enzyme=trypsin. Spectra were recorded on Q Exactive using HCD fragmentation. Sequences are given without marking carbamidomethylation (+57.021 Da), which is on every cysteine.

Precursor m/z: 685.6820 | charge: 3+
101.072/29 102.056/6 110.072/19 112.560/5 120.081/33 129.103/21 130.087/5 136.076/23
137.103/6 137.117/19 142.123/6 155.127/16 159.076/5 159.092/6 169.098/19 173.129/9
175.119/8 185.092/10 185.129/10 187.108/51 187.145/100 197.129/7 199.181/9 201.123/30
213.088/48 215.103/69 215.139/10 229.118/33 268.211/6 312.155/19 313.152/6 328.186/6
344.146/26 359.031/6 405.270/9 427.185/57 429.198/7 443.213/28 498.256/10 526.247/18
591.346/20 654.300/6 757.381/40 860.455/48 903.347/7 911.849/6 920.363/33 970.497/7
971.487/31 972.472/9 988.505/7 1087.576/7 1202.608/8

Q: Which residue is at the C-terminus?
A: Lysine (K)

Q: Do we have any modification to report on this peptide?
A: Yes; a heavy SILAC label on K18.

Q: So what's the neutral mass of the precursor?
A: That works out to 2054.024 Da: (m/z − 1.00728) × 3.

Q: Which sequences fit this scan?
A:
1. VDIDVPDVDVQGPDWHLK(+8.01)	0.99

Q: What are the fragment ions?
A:
215.103  b2
427.185  int. DVPD
187.108  a2
860.455  y7
757.381  y13^2+
971.487  y8-NH3
101.072  immonium Q
443.213  b4
344.146  int. DID
591.346  y4
312.155  int. DVP
110.072  immonium H
137.117  y1-H2O
526.247  int. PDVDV
155.127  y1
405.270  y3
1202.608  y10
970.497  y8-H2O
1087.576  y9
988.505  y8
429.198  int. DVDV
328.186  b3
268.211  y2
159.092  immonium W

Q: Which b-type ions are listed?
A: b2, b3 and b4.